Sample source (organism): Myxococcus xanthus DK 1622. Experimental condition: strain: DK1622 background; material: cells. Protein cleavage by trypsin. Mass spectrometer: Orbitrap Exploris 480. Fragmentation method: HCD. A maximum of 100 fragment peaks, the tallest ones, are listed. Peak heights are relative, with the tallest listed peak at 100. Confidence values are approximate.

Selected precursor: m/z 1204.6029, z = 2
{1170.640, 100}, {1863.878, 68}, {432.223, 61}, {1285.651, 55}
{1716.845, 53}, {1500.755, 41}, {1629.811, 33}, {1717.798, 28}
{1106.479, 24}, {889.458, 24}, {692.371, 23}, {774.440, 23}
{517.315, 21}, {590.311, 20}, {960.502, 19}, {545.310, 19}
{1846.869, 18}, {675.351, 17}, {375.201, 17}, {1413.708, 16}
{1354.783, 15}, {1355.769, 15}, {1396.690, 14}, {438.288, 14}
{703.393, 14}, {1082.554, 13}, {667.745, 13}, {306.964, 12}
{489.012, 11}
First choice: NIFGIFSESQDPLADALQDSIK
Match probability: 0.50
Close rivals: NLFGIFSESQDPLADALQDSIK 0.50
Leucine and isoleucine cannot be told apart here.
Identified fragments (best match): y11+ = 1170.640; y17+ = 1863.878; b4+ = 432.223; y12+ = 1285.651; y16+ = 1716.845; y14+ = 1500.755; y15+ = 1629.811; y8+ = 889.458; b6+ = 692.371; y7+ = 774.440; a5+ = 517.315; y5+ = 590.311; y9+ = 960.502; b5+ = 545.310; y17-NH3+ = 1846.869; b6-NH3+ = 675.351; b3+ = 375.201; y13+ = 1413.708; y13-NH3+ = 1396.690; y6+ = 703.393